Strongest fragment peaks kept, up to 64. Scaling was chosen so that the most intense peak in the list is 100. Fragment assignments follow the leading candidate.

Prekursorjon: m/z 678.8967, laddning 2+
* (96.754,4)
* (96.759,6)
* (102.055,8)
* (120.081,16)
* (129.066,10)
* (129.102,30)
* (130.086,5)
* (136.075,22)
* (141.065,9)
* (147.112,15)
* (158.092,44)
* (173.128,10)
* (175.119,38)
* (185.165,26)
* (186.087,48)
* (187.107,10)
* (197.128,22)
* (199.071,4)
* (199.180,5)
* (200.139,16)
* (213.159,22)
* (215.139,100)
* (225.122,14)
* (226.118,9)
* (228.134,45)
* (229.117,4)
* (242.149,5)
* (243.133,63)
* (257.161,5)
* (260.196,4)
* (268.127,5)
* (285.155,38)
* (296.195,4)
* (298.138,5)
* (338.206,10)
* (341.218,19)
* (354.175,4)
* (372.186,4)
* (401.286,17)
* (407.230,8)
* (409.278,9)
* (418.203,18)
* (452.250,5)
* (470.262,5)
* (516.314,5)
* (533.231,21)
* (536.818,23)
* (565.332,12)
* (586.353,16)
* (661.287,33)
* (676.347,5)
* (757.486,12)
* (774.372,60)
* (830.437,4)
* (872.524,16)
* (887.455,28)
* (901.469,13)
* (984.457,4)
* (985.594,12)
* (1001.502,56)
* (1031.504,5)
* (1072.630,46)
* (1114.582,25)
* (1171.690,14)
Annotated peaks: y1 (175.119), y3 (401.286), y4 (516.314), y6 (757.486), y7 (872.524), y8 (985.594), y9 (1072.630), y9²⁺ (536.818), y10 (1171.690), y10²⁺ (586.353), b2 (186.087), b3 (285.155), b4 (372.186), b3-NH3 (268.127), b4-H2O (354.175), a2 (158.092), a3 (257.161)
What it could be:
1. NAVSLDKLDLLR (99%)
PTMs: none | Mass error: +1.2 ppm | Intensity explained: 29% | Source protein: MAM domain-containing protein (TRIADDRAFT_64188, B3S5U0) | Position in protein: 869-880 | Neutral mass: 1355.779 Da
Looks chimeric with: EIINLLQDNER, charge 2, m/z 678.86; its peaks: b2 (243.133), y3 (418.203), b4 (470.262), y4 (533.231), y5 (661.287), y6 (774.372), y7 (887.455), y8 (1001.502), y9 (1114.582)

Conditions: Biological source: Trichoplax sp. H2. Experimental condition: material: whole animals. The proteins underwent trypsin digestion. Peptides were fragmented with HCD and the spectra were recorded on Q Exactive.